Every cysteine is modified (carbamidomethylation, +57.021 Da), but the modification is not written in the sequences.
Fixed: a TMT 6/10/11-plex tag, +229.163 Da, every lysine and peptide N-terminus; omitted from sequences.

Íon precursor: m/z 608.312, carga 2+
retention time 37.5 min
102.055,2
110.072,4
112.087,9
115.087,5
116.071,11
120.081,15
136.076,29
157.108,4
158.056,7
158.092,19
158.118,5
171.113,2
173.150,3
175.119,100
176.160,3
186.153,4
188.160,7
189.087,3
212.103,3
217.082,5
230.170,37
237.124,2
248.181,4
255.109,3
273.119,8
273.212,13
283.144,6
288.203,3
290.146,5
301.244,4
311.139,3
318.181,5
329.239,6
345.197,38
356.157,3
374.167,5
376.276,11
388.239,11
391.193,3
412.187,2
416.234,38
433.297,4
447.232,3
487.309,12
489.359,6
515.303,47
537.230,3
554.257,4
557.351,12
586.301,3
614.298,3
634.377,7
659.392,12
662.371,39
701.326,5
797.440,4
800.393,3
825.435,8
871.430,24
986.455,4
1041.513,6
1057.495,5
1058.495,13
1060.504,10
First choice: DAVFYTDR
Est. probability: 0.99
Modifications: only the fixed ones
Formula: C52[13C]4H83N12[15N]O17
From protein: Vacuolar protein sorting 13D (Vps13d, B1ART2)
Protein positions: 349-356
Protein's organism: Mus musculus
Measured neutral mass: 1214.609 Da
Peak annotations:
ion	m/z
immonium R-17	112.087
immonium F	120.081
immonium Y	136.076
y1-18	157.108
y1-17	158.092
int AV	171.113
y1	175.119
int TD-28	189.087
int TD	217.082
whole tag	230.170
y2-17	273.119
int FY-28	283.144
y2	290.146
int FY	311.139
int AVF	318.181
b1	345.197
y3-17	374.167
a2	388.239
y3	391.193
int FYT	412.187
b2	416.234
a3	487.309
b3	515.303
y4-17	537.230
y4	554.257
a4	634.377
b4	662.371
y5	701.326
a5	797.440
y6	800.393
b5	825.435
y7	871.430
b7	1041.513

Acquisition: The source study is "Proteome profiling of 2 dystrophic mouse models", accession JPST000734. Species sampled: Mus musculus. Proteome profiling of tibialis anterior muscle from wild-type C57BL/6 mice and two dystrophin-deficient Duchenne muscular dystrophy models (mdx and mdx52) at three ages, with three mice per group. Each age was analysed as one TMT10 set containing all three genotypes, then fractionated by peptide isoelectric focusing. The protease used was trypsin. Fragmentation was carried out by HCD, with Q Exactive as the instrument.